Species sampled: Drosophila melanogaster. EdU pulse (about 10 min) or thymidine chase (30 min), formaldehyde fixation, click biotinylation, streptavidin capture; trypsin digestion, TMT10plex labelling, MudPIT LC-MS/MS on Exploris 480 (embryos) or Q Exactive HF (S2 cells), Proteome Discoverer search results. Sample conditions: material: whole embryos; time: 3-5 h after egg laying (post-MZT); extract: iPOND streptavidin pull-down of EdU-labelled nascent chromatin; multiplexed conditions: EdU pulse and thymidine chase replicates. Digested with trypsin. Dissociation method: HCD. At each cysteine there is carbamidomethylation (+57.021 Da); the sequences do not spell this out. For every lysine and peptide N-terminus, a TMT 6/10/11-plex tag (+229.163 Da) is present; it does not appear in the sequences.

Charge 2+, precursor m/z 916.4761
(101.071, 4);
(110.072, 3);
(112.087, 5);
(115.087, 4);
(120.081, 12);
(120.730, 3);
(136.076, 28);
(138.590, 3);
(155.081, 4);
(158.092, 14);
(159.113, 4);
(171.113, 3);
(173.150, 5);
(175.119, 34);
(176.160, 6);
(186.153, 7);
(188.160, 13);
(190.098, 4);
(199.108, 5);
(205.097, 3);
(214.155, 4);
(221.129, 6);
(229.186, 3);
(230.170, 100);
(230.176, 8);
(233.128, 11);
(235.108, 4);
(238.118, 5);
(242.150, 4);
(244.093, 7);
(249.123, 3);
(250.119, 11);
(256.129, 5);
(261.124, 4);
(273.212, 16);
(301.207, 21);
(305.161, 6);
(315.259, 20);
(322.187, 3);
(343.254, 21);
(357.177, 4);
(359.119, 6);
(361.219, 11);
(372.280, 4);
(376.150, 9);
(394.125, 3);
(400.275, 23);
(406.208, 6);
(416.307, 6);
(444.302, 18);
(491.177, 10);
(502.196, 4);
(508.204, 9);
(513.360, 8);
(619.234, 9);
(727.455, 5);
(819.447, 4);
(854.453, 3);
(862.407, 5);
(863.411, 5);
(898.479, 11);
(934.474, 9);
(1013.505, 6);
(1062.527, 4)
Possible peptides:
1. LTPYDDQIYATFR - 99%
PTMs: only the fixed ones
Formula: C82[13C]4H127N18[15N]O25
Theoretical neutral mass: 1830.9355 Da
Mass error: +1.2 ppm
Share of listed intensity explained: 59%
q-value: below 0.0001
Species: Drosophila melanogaster
Order not shown by the fragments: P3-D5, I8-T11
Peak identities: {"101.071": "Q immonium", "112.087": "R-NH3 immonium", "120.081": "F immonium", "136.076": "Y immonium", "158.092": "y1-NH3", "175.119": "y1", "230.170": "cleaved tag", "305.161": "y2-NH3", "315.259": "a1", "322.187": "y2", "343.254": "b1", "357.177": "int DQI", "359.119": "int DDQ", "376.150": "int PYD", "394.125": "int YDD", "406.208": "y3-NH3", "416.307": "a2", "444.302": "b2", "491.177": "int PYDD", "513.360": "a3", "619.234": "int PYDDQ", "819.447": "b5", "898.479": "y7", "934.474": "b6", "1013.505": "y8", "1062.527": "b7"}